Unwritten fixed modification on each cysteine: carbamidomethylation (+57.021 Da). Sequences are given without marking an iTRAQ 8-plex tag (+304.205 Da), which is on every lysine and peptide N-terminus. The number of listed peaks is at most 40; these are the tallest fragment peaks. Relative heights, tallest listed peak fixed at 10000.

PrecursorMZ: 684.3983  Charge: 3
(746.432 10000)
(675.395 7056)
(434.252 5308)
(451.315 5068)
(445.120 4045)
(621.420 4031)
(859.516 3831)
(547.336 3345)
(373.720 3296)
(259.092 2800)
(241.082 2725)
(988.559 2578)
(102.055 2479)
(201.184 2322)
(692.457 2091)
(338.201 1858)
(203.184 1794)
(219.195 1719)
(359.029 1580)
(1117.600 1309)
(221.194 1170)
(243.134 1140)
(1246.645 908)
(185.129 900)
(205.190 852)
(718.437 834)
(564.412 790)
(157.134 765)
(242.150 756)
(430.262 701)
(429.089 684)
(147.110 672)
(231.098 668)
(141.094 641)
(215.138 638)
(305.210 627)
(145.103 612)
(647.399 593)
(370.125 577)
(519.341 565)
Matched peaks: y1 = 451.315, y3 = 621.420, y4 = 692.457, b1 = 434.252, b2 = 547.336, b3 = 675.395, b4 = 746.432, b5 = 859.516, b6 = 988.559, b7 = 1117.600, b8 = 1246.645, a2 = 519.341, a3 = 647.399, a4 = 718.437, internal AL-CO = 157.134, internal AL = 185.129, internal LE-CO = 215.138, internal EE-CO = 231.098, internal EE-H2O = 241.082, internal LQ = 242.150, internal LE = 243.134, internal EE = 259.092, immonium E = 102.055, tag ion = 305.210
Proposed sequence: ELQALEEELAGLK
P(correct): 99%
Other contenders: -
PTMs: only the fixed ones | Formula: C77[13C]14H155N21[15N]2O29 | Share of listed intensity explained: 72% | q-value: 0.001

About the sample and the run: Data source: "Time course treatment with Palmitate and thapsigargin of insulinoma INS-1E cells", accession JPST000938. Taxonomy: Rattus rattus. Recorded for this sample: material: INS-1E insulinoma cells; strain: INS-1E. Proteins were subjected to digestion with trypsin. Spectra were recorded on LTQ Orbitrap Velos using HCD fragmentation.